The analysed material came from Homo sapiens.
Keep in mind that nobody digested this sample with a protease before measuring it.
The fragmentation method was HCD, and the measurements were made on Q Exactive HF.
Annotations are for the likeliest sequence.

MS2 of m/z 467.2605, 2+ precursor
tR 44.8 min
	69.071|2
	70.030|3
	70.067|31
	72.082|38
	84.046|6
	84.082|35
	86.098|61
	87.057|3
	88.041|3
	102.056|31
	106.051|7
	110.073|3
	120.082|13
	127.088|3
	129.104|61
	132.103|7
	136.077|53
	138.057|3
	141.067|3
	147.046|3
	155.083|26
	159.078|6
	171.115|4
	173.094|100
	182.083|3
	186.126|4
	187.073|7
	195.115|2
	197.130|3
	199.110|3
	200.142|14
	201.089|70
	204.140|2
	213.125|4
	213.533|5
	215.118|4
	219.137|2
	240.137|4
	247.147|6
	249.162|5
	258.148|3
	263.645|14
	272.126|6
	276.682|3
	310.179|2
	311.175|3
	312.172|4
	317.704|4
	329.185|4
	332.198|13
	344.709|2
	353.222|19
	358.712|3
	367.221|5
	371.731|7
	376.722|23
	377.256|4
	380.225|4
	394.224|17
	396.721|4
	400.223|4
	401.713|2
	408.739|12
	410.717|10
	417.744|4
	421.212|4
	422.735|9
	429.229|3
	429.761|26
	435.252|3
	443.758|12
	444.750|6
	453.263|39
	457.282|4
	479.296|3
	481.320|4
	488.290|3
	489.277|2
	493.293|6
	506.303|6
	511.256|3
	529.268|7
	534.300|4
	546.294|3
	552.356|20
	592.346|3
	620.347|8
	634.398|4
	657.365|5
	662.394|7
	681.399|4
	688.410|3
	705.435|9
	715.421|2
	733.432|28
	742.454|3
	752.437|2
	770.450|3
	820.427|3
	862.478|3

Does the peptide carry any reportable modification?
Nope.

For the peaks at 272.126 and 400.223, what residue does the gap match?
The match is lysine (K): gap 128.097, residue mass 128.095.

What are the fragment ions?
173.094 -> a2; 201.089 -> b2; 86.098 -> immonium L/I; 84.082 -> immonium K-NH3; 102.056 -> immonium E; 733.432 -> y7; 422.735 -> y8-H2O(2+); 132.103 -> y1; 662.394 -> y6; 84.046 -> immonium E-H2O; 272.126 -> b3; 367.221 -> y7(2+); 534.300 -> y5; 329.185 -> int EAK; 400.223 -> b4; 358.712 -> y7-NH3(2+); 862.478 -> y8; 311.175 -> int EAK-H2O; 715.421 -> y7-H2O; 401.713 -> b8(2+)

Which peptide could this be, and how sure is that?
AEAKSMLAI - 90%